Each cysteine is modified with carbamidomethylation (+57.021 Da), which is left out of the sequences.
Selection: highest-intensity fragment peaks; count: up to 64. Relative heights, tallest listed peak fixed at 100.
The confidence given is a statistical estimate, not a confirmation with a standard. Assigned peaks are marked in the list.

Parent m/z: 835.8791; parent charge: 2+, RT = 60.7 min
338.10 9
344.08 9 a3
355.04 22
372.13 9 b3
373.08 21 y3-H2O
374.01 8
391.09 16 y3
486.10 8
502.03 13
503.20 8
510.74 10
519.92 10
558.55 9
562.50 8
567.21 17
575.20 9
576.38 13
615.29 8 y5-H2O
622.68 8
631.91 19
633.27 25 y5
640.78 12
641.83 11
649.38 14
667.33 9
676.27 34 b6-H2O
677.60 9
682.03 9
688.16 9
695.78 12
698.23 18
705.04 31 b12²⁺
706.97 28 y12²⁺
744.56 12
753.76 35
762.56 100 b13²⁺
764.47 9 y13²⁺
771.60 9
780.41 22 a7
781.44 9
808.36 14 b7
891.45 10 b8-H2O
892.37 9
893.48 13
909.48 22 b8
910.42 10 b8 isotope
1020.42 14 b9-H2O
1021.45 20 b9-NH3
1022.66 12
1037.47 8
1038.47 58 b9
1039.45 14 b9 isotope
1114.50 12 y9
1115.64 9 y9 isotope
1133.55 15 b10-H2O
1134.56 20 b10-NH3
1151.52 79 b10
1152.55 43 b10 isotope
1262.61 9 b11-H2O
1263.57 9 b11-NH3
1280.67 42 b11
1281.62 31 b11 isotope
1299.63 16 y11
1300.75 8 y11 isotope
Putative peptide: [Acetyl]-TDIGKHNTEIEQDE, probability 0.99
Chemical formula: C68H107N19O30 | Matched intensity: 67% | Backbone bonds with an ion: 11 of 13 | Taxon: Schizosaccharomyces pombe | Stretches of unproven order: G4-K5, H6-N7

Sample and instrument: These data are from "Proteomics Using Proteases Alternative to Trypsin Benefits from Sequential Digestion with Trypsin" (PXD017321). Source species: Schizosaccharomyces pombe OY26. Experimental condition: strain: oy26; material: whole cell lysate; extract: in-gel digest with GluC. The peptides come from proteins digested with Glu-C. Data were collected with CID fragmentation on LTQ Orbitrap Elite. Fragments were measured at unit resolution, so match them within 0.5 m/z.